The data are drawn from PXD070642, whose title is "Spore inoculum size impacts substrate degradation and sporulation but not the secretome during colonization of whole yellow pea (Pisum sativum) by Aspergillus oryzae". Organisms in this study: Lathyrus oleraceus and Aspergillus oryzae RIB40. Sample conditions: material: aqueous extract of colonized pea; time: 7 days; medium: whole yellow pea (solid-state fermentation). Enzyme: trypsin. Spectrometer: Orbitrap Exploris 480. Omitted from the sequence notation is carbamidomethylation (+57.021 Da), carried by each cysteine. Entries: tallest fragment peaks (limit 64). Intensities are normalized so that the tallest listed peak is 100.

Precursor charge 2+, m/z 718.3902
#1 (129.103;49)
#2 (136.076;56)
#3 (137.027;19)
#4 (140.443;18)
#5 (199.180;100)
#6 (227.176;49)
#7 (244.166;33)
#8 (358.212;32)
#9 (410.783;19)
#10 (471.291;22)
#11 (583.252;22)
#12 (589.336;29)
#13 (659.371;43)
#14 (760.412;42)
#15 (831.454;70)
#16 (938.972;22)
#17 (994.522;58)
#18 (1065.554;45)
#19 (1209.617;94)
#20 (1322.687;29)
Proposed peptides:
1. LLGSAYATSTINPK, 99%
Mods: none | Explained intensity: 85% | Bonds covered: 10 of 13 | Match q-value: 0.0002 | Species: Aspergillus oryzae | Residues the ladder does not order: G3-S4, S9-T10, P13-K14
Labelled peaks:
m/z 244.166: y2 +PK
m/z 358.212: y3 +N
m/z 471.291: y4 +I
m/z 659.371: y6 +ST
m/z 760.412: y7 +T
m/z 831.454: y8 +A
m/z 994.522: y9 +Y
m/z 1065.554: y10 +A
m/z 1209.617: y12 +GS
m/z 1322.687: y13 +L
m/z 227.176: b2 +LL
m/z 129.103: y1-H2O
m/z 199.180: a2
m/z 136.076: immonium Y